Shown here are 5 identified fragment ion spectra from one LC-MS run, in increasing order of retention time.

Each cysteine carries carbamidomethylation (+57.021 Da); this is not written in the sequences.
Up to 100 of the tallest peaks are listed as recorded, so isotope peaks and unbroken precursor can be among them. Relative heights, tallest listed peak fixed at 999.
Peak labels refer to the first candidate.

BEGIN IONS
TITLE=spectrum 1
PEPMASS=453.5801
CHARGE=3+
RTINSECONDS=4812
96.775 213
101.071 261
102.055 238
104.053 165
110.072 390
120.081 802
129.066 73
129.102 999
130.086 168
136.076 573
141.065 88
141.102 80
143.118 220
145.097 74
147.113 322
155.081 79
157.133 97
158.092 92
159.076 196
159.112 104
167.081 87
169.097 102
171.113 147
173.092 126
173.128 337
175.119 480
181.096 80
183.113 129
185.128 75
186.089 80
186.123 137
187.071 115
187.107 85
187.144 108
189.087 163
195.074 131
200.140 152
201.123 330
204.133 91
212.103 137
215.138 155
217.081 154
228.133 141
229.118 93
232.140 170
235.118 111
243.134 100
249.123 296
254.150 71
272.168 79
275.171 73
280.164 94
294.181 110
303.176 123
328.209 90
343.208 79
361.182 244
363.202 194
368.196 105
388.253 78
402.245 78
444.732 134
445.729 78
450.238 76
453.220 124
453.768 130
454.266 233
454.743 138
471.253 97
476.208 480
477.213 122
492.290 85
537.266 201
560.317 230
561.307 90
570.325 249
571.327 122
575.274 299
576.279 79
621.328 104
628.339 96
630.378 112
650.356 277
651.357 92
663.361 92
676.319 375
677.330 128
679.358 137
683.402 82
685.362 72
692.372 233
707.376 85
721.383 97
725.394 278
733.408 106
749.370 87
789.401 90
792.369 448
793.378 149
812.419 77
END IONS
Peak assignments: y1 (175.119), y2 (232.140), y3 (361.182), y3^2 (181.096), y4 (476.208), y5 (575.274), y6 (676.319), y7 (789.401), b5 (471.253), b6 (570.325), b7 (683.402), y1-NH3 (158.092), y12-H2O^2 (621.328), a2 (129.102), imm. E (102.055), y4 M+1 (477.213), b6 M+1 (571.327), y5 M+1 (576.279)
Putative IDs:
1. VGKEGVITVDEGR [99%]
Theoretical neutral mass: 1357.7201 Da
Cleavages seen: 8 of 12

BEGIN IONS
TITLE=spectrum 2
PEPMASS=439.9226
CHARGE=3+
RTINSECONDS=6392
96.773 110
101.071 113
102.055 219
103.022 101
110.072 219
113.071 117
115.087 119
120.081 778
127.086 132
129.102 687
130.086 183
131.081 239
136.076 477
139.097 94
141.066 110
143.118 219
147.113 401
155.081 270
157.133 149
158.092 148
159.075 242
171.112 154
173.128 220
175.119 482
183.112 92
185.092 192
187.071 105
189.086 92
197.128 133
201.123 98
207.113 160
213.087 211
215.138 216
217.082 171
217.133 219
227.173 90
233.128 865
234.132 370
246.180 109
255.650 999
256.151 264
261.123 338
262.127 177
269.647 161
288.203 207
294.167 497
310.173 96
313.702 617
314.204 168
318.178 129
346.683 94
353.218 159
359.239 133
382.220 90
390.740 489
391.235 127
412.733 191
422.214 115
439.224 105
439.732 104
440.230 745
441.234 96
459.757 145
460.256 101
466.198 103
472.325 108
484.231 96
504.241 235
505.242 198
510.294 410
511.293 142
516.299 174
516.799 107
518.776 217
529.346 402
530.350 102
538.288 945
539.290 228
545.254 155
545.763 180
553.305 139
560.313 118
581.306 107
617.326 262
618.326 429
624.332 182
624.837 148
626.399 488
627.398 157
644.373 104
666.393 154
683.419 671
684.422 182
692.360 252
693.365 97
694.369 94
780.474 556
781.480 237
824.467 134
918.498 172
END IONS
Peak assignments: y1 (175.119), y2 (288.203), y3 (359.239), y4 (472.325), y5 (529.346), y6 (626.399), y6^2 (313.702), y7 (683.419), y8 (780.474), y8^2 (390.740), b2 (294.167), b4 (538.288), b4^2 (269.647), b6 (692.360), b6^2 (346.683), y1-NH3 (158.092), y7-NH3 (666.393), b5-H2O (617.326), a4 (510.294), imm. H (110.072), imm. F (120.081), y6^2 M+1 (314.204), a4 M+1 (511.293), y5 M+1 (530.350), b4 M+1 (539.290), y6 M+1 (627.398), y7 M+1 (684.422), b6 M+1 (693.365), y8 M+1 (781.480)
Putative IDs:
1. RHPFPGPGLAIR [99%]
Theoretical neutral mass: 1316.7466 Da
Cleavages seen: 9 of 11

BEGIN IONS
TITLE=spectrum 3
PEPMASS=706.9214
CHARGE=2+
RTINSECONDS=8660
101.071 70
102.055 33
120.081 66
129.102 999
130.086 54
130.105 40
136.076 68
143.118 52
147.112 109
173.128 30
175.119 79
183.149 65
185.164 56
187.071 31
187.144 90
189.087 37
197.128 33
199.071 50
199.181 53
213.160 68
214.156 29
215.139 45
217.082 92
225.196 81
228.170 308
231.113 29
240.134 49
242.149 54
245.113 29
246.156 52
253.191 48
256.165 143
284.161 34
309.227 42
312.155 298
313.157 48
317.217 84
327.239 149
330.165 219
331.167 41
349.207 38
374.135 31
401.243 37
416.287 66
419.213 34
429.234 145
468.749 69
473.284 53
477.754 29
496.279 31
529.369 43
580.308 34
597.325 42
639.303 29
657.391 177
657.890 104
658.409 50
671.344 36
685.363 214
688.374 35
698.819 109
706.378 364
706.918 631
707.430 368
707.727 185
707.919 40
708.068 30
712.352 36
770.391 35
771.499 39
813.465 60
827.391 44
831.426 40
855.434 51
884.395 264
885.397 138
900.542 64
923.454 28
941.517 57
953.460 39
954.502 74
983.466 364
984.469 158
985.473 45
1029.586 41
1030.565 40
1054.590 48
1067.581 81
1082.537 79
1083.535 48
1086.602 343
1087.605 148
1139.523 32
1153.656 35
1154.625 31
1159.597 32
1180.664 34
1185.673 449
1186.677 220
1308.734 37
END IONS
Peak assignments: y1 (147.112), y3 (317.217), y4 (416.287), y5 (529.369), y6 (658.409), y7 (771.499), y8 (900.542), y9 (1029.586), y10 (1086.602), y11 (1185.673), y12^2 (657.391), b2 (228.170), b3 (327.239), b11 (1153.656), y1-H2O (129.102), y1-NH3 (130.086), b3-H2O (309.227), b5-NH3 (496.279), prec^2 (706.918), imm. E (102.055), y1-H2O M+1 (130.105), y12^2 M+1 (657.890), y10 M+1 (1087.605), y11 M+1 (1186.677)
Putative IDs:
1. VKVGEEIEIVGIK [99%]
Theoretical neutral mass: 1411.8286 Da
Cleavages seen: 12 of 12
Likely also present: DTLVVGDDTFTTK/2 at m/z 706.35, with b2 (217.082), b3 (330.165), y3 (349.207), b4 (429.234), y5 (597.325), y6 (712.352), y8 (884.395), y9 (983.466), y10 (1082.537)

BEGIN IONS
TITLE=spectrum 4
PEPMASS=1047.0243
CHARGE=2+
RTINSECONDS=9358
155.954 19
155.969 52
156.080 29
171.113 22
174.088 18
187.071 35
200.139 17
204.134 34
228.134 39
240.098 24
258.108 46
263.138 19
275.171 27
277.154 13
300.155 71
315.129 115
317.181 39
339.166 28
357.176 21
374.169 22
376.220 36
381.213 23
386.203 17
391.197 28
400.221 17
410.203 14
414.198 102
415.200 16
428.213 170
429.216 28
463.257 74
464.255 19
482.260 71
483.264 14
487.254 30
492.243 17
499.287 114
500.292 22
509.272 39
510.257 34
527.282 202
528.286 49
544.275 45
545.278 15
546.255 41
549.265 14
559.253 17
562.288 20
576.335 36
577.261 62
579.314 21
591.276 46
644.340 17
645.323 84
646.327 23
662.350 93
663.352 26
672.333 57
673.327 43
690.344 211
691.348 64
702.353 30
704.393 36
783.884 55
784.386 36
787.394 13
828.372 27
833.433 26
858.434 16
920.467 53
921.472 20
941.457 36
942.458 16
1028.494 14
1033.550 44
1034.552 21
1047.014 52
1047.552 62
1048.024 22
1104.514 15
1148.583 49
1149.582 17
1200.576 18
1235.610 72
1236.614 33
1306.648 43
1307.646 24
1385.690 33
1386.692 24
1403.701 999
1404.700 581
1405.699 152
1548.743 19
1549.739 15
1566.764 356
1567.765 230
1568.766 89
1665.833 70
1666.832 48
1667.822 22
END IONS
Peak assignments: y2 (204.134), y3 (275.171), y4 (376.220), y6 (576.335), y7 (704.393), y8 (833.433), y9 (920.467), y10 (1033.550), y11 (1148.583), y12 (1235.610), y13 (1306.648), y14 (1403.701), y14^2 (702.353), y15 (1566.764), y15^2 (783.884), y16 (1665.833), b2 (171.113), b3 (300.155), b4 (428.213), b5 (527.282), b6 (690.344), b7 (787.394), b8 (858.434), y14-H2O (1385.690), y15-H2O (1548.743), b4-H2O (410.203), b5-H2O (509.272), b5-NH3 (510.257), b6-H2O (672.333), a4 (400.221), a5 (499.287), a6 (662.350), int GE (187.071), int QV-CO (200.139), int QV (228.134), int EQ-H2O (240.098), int EQ (258.108), int VY (263.138), int GEQ (315.129), int EQV-H2O (339.166), int EQV (357.176), int QVY (391.197), int GEQV (414.198), int GEQV M+1 (415.200), b4 M+1 (429.216), a5 M+1 (500.292), b5 M+1 (528.286), a6 M+1 (663.352), b6 M+1 (691.348), y15^2 M+1 (784.386), y9 M+1 (921.472), y10 M+1 (1034.552), y11 M+1 (1149.582), y12 M+1 (1236.614), y13 M+1 (1307.646), y14-H2O M+1 (1386.692), y14 M+1 (1404.700), y14 M+2 (1405.699), y15-H2O M+1 (1549.739), y15 M+1 (1567.765), y15 M+2 (1568.766), y16 M+1 (1666.832), y16 M+2 (1667.822)
Putative IDs:
1. LGEQVYPASDLSEQISTAGK [99%]
Theoretical neutral mass: 2092.0324 Da
Cleavages seen: 16 of 19

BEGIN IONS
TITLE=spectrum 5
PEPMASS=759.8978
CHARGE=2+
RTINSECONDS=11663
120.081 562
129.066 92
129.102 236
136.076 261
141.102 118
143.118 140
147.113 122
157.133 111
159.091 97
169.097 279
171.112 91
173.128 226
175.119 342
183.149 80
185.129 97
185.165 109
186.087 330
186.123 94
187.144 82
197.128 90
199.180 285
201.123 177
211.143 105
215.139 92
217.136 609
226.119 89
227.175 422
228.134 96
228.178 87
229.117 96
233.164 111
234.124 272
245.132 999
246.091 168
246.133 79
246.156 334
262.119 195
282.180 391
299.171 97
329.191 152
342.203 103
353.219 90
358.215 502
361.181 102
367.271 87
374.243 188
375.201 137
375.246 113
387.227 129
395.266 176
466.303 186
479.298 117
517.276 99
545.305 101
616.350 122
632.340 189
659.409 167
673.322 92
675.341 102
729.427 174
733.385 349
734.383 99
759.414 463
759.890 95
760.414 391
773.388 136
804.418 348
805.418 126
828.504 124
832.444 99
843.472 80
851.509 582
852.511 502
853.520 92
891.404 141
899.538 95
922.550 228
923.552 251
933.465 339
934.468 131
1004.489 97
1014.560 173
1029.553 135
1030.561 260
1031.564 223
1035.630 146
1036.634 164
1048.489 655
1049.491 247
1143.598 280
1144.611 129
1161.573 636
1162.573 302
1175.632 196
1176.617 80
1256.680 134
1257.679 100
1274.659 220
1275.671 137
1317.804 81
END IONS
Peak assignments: y1 (175.119), y2 (246.156), y3 (361.181), y5 (545.305), y6 (632.340), y7 (733.385), y8 (804.418), y9 (933.465), y10 (1048.489), y11 (1161.573), y12 (1274.659), b2 (245.132), b3 (358.215), a2 (217.136), prec^2 (759.890), int ILD (342.203), b2 M+1 (246.133), y7 M+1 (734.383), y8 M+1 (805.418), y9 M+1 (934.468), y10 M+1 (1049.491), y11 M+1 (1162.573), y12 M+1 (1275.671)
Putative IDs:
1. MLILDEATSALDAR [99%]
Theoretical neutral mass: 1517.7759 Da
Cleavages seen: 11 of 13

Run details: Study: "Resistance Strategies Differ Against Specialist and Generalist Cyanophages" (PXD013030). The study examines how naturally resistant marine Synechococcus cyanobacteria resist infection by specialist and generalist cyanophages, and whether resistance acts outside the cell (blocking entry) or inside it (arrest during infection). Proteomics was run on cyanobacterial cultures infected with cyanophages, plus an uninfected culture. Recorded for this sample: organism: Synechococcus; treatment: cyanophage infection. Proteins were proteolysed with trypsin. The peptide ions were fragmented by HCD; the mass spectrometer was Q Exactive.